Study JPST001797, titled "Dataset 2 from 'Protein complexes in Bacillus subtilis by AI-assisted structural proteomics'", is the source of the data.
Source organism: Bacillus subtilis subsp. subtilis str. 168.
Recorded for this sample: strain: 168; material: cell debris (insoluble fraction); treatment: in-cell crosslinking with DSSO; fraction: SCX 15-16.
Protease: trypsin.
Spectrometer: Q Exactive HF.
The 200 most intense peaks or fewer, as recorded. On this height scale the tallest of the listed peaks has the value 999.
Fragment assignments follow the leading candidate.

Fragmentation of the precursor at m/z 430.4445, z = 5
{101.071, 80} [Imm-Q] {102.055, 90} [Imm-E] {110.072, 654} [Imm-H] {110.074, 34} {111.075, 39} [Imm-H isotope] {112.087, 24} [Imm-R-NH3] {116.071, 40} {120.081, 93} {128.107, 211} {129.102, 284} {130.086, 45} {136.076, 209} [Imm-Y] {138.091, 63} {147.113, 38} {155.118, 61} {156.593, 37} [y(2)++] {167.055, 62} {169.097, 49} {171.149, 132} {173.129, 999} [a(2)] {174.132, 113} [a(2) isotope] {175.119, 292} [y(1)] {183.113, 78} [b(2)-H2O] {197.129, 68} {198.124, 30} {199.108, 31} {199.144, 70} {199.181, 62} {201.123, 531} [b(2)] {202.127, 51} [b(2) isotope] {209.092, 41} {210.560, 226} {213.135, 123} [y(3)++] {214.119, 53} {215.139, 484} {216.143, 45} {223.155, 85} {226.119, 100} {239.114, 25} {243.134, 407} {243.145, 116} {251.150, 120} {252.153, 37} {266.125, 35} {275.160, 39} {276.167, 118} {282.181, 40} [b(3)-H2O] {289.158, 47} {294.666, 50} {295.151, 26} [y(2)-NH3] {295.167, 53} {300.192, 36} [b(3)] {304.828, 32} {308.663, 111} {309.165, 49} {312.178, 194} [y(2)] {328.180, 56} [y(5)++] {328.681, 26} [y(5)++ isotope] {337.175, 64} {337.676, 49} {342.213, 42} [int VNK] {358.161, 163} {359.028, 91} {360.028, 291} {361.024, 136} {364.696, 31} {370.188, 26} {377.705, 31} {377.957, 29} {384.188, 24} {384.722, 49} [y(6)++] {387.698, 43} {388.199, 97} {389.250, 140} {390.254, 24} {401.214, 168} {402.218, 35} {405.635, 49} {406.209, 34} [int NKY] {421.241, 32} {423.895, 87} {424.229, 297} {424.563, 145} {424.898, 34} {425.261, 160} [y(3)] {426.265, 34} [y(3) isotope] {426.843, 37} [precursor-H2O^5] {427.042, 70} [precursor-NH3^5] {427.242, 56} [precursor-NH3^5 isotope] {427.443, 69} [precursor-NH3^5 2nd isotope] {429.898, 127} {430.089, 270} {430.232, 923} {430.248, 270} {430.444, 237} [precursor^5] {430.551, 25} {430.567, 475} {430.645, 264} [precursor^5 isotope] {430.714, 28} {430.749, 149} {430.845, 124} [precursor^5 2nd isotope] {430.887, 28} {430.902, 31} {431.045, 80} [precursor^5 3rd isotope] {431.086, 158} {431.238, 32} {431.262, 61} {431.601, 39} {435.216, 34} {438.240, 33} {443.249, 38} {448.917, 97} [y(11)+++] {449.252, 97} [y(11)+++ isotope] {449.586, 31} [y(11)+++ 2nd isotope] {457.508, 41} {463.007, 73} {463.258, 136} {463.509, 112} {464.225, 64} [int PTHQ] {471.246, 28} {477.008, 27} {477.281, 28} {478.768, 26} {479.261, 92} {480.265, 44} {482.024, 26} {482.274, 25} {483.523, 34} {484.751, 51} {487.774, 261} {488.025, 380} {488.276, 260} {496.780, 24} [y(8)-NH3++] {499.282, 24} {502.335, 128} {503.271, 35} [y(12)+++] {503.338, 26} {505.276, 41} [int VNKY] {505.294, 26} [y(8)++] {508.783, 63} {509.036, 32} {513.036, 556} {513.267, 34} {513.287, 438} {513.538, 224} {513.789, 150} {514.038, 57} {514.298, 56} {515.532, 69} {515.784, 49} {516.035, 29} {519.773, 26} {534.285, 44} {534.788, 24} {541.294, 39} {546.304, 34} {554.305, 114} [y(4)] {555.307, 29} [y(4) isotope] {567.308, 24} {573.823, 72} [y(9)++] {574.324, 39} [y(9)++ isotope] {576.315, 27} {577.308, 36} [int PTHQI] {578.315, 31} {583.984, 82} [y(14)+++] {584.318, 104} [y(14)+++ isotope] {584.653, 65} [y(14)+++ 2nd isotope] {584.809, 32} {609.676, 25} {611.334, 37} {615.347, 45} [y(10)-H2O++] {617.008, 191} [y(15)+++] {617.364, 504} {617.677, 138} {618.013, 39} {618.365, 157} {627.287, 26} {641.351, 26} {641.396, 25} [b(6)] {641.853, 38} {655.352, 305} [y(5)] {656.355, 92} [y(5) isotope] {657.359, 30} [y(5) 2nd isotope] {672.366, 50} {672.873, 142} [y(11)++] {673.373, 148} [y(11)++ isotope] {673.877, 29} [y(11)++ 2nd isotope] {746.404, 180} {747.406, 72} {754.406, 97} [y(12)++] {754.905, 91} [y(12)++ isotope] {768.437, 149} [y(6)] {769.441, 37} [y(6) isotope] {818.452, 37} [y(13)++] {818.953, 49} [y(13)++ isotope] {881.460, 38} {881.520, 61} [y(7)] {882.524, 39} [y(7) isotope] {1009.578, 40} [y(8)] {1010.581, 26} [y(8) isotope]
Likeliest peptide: VTVVNKYPTHQIITELHR
Confidence: 99%
Modified residues: none; Molecular formula: C97H158N28O27; Mass error: +0.5 ppm; Intensity explained: 36%; Cleavages seen: 15 of 17; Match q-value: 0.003; Protein: NADH dehydrogenase-like protein YjlD (yjlD, P80861)